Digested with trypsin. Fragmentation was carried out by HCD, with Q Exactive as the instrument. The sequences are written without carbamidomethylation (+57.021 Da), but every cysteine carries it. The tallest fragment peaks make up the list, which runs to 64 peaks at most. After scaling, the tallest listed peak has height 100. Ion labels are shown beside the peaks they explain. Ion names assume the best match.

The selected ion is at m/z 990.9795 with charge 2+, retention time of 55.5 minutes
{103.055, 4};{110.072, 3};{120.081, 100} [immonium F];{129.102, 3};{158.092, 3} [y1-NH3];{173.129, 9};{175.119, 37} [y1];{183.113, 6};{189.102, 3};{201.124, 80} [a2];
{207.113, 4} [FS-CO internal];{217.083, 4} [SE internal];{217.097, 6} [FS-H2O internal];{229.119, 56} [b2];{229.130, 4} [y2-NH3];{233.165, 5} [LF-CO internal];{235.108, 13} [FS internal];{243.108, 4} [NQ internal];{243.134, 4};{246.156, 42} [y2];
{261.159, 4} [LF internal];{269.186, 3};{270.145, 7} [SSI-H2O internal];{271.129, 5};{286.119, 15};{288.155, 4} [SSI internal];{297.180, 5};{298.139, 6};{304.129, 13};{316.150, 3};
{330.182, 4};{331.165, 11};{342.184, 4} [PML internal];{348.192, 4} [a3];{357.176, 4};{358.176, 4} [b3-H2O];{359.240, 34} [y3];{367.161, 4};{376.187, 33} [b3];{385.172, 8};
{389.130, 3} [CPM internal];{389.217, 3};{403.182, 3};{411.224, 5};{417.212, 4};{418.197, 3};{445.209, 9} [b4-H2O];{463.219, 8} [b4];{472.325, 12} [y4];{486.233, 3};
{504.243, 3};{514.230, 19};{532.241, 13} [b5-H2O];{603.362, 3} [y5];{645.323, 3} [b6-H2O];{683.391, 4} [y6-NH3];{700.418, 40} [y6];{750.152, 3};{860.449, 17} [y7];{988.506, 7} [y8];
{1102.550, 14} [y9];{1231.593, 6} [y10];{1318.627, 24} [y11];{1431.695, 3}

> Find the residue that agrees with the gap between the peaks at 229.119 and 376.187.
For a gap of 147.068, the match is phenylalanine (F), with residue mass 147.068.

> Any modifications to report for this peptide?
No modifications to list.

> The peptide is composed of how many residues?
The peptide has 17 residues.

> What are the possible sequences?
1) DLFSSISENQCPMLLAR 0.99

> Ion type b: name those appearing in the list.
b2, b3 and b4.

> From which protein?
VWFD domain-containing protein (A0A1I8H5S9), residues 1813 to 1829 (not unique: other genes encoding it, 3).

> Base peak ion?
That peak, m/z 120.081, is immonium F: the immonium ion of phenylalanine.

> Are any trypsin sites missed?
None.